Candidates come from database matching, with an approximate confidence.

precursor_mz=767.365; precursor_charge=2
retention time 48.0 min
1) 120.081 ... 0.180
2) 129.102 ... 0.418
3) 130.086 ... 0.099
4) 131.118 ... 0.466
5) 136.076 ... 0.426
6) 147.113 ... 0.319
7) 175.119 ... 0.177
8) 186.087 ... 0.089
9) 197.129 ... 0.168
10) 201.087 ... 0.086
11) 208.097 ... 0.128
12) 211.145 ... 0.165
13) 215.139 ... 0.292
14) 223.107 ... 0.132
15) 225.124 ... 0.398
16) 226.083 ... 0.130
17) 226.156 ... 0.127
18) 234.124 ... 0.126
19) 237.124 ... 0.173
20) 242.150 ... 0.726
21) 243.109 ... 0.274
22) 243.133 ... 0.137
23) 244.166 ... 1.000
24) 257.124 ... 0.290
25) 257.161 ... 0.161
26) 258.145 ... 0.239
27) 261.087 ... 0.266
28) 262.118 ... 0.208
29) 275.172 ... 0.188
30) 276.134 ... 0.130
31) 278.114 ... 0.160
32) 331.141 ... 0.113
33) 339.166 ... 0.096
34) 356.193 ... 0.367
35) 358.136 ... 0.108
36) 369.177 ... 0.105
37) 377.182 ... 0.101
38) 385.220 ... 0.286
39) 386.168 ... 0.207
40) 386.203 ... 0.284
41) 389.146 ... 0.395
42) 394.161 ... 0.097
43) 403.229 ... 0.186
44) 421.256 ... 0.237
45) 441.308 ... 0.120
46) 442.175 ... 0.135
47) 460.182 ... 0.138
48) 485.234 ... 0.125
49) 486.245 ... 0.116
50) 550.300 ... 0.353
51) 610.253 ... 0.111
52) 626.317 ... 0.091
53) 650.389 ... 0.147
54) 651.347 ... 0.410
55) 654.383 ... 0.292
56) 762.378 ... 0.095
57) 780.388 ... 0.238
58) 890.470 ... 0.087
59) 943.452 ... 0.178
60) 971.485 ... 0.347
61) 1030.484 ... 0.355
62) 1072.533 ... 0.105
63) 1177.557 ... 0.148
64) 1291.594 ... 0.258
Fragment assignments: 147.113 y(1) +K, 275.172 y(2) +Q, 403.229 y(3) +Q, 550.300 y(4) +F, 651.347 y(5) +T, 780.388 y(6) +E, 943.452 y(7) +Y, 1030.484 y(8) +S, 1177.557 y(9) +F, 1291.594 y(10) +N, 242.150 b(2) +IQ, 356.193 b(3) +N, 129.102 y(1)-18, 130.086 y(1)-17, 257.161 y(2)-18, 258.145 y(2)-17, 385.220 y(3)-18, 386.203 y(3)-17, 762.378 y(6)-18, 225.124 b(2)-17, 339.166 b(3)-17, 377.182 internal TFQ, 394.161 internal YET, 120.081 immonium F, 136.076 immonium Y
Proposed peptide: IQNFSYETFQQK isolated at M+1
Match probability: 0.85
Modified residues: none
Molecular formula: C70H101N17O22
Intensity explained: 46%
Cleavages seen: 10 of 11
Protein match: Telomeric repeat-binding factor 2 (TERF2, Q15554)
Species: Homo sapiens
Neutral mass: 1532.715 Da (M+1 peak)
Residues the ladder does not order: I1-Q2

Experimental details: Sample: Homo sapiens. Sample details: clinical group: histologically normal; time: adult; material: CD4+ T cells; extract: basic reversed-phase peptide fractionation; method: basic reversed-phase fractionation, LTQ Orbitrap Elite; fraction: 11. Fragmentation technique: HCD.